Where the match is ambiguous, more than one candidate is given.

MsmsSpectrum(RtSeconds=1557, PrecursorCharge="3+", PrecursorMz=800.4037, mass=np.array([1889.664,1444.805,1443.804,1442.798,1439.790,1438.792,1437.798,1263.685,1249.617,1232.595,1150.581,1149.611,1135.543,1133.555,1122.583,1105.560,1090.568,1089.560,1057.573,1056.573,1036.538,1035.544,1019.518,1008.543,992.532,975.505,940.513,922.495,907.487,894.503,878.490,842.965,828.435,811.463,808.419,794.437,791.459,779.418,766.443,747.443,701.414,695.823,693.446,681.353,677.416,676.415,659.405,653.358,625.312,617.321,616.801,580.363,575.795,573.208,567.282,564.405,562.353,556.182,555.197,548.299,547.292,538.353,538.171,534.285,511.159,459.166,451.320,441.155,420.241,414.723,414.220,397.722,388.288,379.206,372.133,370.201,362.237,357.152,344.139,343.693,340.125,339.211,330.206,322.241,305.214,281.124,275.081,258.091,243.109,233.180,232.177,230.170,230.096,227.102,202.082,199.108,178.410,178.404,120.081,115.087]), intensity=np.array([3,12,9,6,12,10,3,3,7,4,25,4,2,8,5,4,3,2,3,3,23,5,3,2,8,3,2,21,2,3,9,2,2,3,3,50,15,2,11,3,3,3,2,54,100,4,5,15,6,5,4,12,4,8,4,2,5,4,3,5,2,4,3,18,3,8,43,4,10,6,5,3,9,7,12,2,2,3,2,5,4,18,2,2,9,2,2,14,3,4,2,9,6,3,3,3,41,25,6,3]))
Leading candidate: (+304.21)-DNFIQNNPC(+57.02)NSNPEK(+304.21) (prob. 99%)
Modified residues: a TMTpro tag on the N-terminus, carbamidomethylation on C9 and a TMTpro tag on K15
Chemical formula: C89[13C]14H161N25[15N]4O34S
Calculated monoisotopic mass: 2398.1833 Da
Mass error: +2.5 ppm
Backbone bonds with an ion: 13 of 14
Organism: Homo sapiens
Order not shown by the fragments: P8-C9
Fragment matches: 120.081 is Imm-F, 199.108 is int. PE-CO, 202.082 is int. NS, 227.102 is int. PE, 230.096 is int. PC(+57.02)-CO, 243.109 is int. QN, 258.091 is int. PC(+57.02), 275.081 is int. C(+57.02)N, 305.214 is whole tag, 330.206 is y3-H2O²⁺, 339.211 is y3²⁺, 357.152 is int. QNN, 372.133 is int. NPC(+57.02), 420.241 is b1, 451.320 is y1, 459.166 is int. PC(+57.02)NS, 534.285 is b2, 562.353 is y2-H2O, 573.208 is int. PC(+57.02)NSN, 580.363 is y2, 616.801 is y8-NH3²⁺, 625.312 is y8²⁺, 653.358 is a3, 659.405 is y3-H2O, 677.416 is y3, 681.353 is b3, 766.443 is a4, 791.459 is y4, 794.437 is b4, 878.490 is y5, 894.503 is a5, 922.495 is b5, 975.505 is y6-NH3, 992.532 is y6, 1008.543 is a6, 1019.518 is b6-NH3, 1036.538 is b6, 1122.583 is a7, 1133.555 is b7-NH3, 1135.543 is y7-NH3, 1150.581 is b7, 1232.595 is y8-NH3, 1249.617 is y8

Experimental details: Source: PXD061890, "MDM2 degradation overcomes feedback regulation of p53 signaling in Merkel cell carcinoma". The analysed material came from Homo sapiens. The digestion used trypsin. Instrument = Orbitrap Fusion Lumos; fragmentation = HCD.